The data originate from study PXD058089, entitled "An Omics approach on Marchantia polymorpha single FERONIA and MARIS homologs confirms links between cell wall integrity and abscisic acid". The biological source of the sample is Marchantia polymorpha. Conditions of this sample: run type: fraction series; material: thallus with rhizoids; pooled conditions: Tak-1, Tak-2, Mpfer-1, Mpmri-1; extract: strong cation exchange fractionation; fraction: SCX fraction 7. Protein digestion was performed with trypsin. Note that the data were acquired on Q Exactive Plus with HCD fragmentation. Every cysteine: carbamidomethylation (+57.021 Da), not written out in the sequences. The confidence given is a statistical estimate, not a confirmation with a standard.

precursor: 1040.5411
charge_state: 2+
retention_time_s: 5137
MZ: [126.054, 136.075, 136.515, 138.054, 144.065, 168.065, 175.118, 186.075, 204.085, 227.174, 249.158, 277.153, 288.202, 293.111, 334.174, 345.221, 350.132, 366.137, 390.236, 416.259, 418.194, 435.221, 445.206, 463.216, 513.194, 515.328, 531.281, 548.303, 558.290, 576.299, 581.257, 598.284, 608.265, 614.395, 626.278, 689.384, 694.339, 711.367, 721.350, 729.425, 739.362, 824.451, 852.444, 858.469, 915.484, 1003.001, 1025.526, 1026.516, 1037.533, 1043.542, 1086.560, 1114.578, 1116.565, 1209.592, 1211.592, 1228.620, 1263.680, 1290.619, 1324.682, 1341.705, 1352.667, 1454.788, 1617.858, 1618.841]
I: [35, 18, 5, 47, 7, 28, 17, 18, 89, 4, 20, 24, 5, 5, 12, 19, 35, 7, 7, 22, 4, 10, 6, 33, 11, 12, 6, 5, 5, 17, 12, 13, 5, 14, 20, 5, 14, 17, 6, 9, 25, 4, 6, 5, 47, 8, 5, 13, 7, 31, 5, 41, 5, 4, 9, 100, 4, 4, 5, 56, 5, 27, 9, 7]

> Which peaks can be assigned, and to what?
136.075: immonium Y
175.118: y1
227.174: int(LI)
249.158: a2
277.153: b2
288.202: y2
293.111: int(EY)
334.174: b3
345.221: y3
350.132: int(YGE)
390.236: int(YLI)
416.259: y4
435.221: a4
445.206: b4-H2O
463.216: b4
513.194: int(YGEY)
515.328: y5
598.284: a5
608.265: b5-H2O
614.395: y6
626.278: b5
711.367: a6
721.350: b6-H2O
729.425: y7
739.362: b6
824.451: a7
852.444: b7
858.469: y8
915.484: y9
1025.526: y10-H2O
1026.516: y10-NH3
1037.533: b9
1043.542: y10
1114.578: y11
1211.592: y12-NH3
1228.620: y12
1324.682: y13-NH3
1341.705: y13
1454.788: y14
1617.858: y15

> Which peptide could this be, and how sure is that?
LYGEYLINAQGEDVVAGIR
Reliability: very high, 99%

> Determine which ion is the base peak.
mz=1228.620; ion=y12; description=the last 12 residues (NAQGEDVVAGIR), charge 1+

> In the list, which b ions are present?
b2, b3, b4, b5, b6, b7 and b9.

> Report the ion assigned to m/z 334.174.
The ion at m/z 334.174 is b3, corresponding to the first 3 residues (LYG), charge 1+.

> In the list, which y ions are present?
y1, y2, y3, y4, y5, y6, y7, y8, y9, y10, y11, y12, y13, y14 and y15.